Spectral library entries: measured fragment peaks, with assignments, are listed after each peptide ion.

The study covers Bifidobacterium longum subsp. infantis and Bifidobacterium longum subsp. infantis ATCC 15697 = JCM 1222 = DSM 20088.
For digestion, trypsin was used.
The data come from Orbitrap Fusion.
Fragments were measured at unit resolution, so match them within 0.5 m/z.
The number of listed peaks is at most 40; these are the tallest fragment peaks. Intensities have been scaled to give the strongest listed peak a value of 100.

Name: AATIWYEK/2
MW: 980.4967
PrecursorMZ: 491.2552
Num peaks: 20
244.18 2 b3
311.27 1
339.25 4 b4-H2O
357.29 3 b4
411.27 5 y6-H2O²⁺
411.79 4
420.27 7 y6²⁺
420.76 3
439.30 3 y3
482.01 3
482.35 100 prec-H2O²⁺
482.78 79
543.30 1 b5
625.35 15 y4
626.34 6 y4 M+1
738.46 6 y5
739.46 3 y5 M+1
835.41 2 b7
839.52 18 y6
840.49 9 y6 M+1
Est. probability: 99%

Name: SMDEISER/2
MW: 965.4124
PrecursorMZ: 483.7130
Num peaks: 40
143.06 8
191.09 15 a2
219.09 18 b2
220.08 2
245.12 2
304.20 3 y2
334.17 8 b3
391.25 35 y3
392.24 6 y3 M+1
440.23 2 y7²⁺
445.20 4 b4-H2O
463.20 12 b4
464.20 2 b4 M+1
465.71 2
466.25 2
470.92 3
471.42 6
471.92 3
472.44 2
474.27 2
474.77 9 prec-H2O²⁺
475.24 5
476.94 7
477.30 4
477.65 2
504.33 18 y4
505.32 4 y4 M+1
548.28 3 a5
558.27 5 b5-H2O
576.24 14 b5
577.28 4 b5 M+1
633.38 14 y5
634.35 5 y5 M+1
663.28 2 b6
730.39 2 y6-H2O
748.09 2
748.42 100 y6
749.38 37 y6 M+1
750.41 4
767.40 2
Est. probability: 99%